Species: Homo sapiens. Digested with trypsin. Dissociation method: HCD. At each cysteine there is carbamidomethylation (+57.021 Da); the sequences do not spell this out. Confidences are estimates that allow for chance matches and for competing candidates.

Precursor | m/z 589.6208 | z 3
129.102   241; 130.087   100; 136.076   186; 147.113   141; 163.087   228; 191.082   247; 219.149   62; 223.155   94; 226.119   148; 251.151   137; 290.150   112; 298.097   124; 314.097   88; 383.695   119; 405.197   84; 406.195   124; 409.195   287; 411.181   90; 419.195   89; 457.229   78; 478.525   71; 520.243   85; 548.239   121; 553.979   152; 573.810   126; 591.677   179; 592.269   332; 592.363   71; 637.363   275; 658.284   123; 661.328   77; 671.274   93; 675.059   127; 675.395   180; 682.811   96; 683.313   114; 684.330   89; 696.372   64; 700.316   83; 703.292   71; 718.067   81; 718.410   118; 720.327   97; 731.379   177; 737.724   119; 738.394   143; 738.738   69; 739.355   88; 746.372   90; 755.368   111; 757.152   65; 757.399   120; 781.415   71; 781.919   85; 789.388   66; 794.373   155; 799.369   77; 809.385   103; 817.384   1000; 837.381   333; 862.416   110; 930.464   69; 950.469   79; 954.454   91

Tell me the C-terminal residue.
K, that is, lysine.

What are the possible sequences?
[Carbamyl]-FVIHCHIPQWGSDK [0.99]

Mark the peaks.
[(817.384, "y7"), (837.381, "b6"), (592.269, "y5"), (409.195, "y7^2"), (191.082, "b1"), (129.102, "y1-H2O"), (163.087, "a1"), (226.119, "internal PQ"), (147.113, "y1"), (251.151, "internal IH"), (406.195, "y4"), (298.097, "internal HC"), (548.239, "internal IHCH"), (683.313, "y11^2 isotope"), (290.150, "b2"), (809.385, "a6"), (130.087, "y1-NH3"), (720.327, "y6"), (682.811, "y11^2"), (223.155, "internal IH-CO"), (671.274, "internal PQWGSD"), (411.181, "internal IHC"), (419.195, "b6^2"), (739.355, "y12^2"), (700.316, "b5"), (950.469, "b7"), (457.229, "y8-NH3^2"), (799.369, "y7-H2O"), (930.464, "y8")]

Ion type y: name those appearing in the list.
y1, y4, y5, y6, y7, y8, y11 and y12.

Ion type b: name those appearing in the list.
b1, b2, b5, b6 and b7.